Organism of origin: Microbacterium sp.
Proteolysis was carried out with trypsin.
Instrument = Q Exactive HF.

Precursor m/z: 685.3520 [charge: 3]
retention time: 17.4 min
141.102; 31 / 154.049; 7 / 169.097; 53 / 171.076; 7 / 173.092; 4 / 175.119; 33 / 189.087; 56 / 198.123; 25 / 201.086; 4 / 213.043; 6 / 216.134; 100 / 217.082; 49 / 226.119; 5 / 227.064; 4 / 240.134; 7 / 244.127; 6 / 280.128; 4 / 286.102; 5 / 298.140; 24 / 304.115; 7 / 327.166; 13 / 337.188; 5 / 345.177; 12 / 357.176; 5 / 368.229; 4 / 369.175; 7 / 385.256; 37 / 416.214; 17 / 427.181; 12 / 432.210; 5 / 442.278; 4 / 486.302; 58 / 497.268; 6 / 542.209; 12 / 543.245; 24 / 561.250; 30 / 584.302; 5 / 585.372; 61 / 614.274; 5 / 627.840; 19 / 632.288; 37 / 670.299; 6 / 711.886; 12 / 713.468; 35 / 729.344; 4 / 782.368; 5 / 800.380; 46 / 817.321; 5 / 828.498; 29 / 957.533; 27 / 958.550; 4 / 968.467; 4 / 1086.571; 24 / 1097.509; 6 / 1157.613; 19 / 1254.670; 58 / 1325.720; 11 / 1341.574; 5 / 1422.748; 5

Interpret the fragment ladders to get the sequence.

The precursor ion at m/z 685.3520 carries charge 3+, so its neutral mass is 2053.034 Da.

From a start of water plus a proton (19.018), the y ions read from the C-terminal end:
y1 175.119: +156.101 = R
y3 385.256: +210.137 = a gap that could be L/I + P
y4 486.302: +101.046 = T
y5 585.372: +99.070 = V
y6 713.468: +128.096 = K
y7 828.498: +115.030 = D
y8 957.533: +129.035 = E
y9 1086.571: +129.038 = E
y10 1157.613: +71.042 = A
y11 1254.670: +97.057 = P
y12 1325.720: +71.050 = A
From the final y ion to the full peptide (MH+): 728.32 = a stretch that the mass alone does not identify

Take a proton (1.007) as the start and read the b series from the N-terminus:
b2 217.082: +216.075 = a gap that could be D + T, or E + S
b3 304.115: +87.033 = S
b4 432.210: +128.095 = K
b5 561.250: +129.040 = E
b6 632.288: +71.038 = A
b7 729.344: +97.056 = P
b8 800.380: +71.036 = A
b10 968.467: +168.087 = a gap that could be A + P
b11 1097.509: +129.042 = E
b13 1341.574: +244.065 = a gap that could be D + E

What the steps support is (216.075 Da)SKEAPAPAEEDKVT(210.137 Da)R; they leave the rest open.

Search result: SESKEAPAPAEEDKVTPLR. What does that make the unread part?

216.075 = SE (calculated 216.075)
210.137 = PL (calculated 210.137)
Its calculated mass is 2053.033 Da, and the precursor gives 2053.034.

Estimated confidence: secure
Assignments:
AP-CO internal	141.102
AP internal	169.097
EA-CO internal	173.092
y1+	175.119
a2+	189.087
SK-H2O internal	198.123
EA internal	201.086
SK internal	216.134
b2+	217.082
APA internal	240.134
DK internal	244.127
EAP-H2O internal	280.128
b3-H2O+	286.102
EAP internal	298.140
b3+	304.115
ESK-H2O internal	327.166
APAP internal	337.188
ESK internal	345.177
y3-NH3+	368.229
EAPA internal	369.175
y3+	385.256
SKEA internal	416.214
PAEE internal	427.181
b4+	432.210
y4+	486.302
PAEED internal	542.209
b5-H2O+	543.245
b5+	561.250
y5+	585.372
b6-H2O+	614.274
y11++	627.840
b6+	632.288
y13++	711.886
y6+	713.468
b7+	729.344
b8-H2O+	782.368
b8+	800.380
y7+	828.498
y8+	957.533
b10+	968.467
y9+	1086.571
b11+	1097.509
y10+	1157.613
y11+	1254.670
y12+	1325.720
b13+	1341.574
y13+	1422.748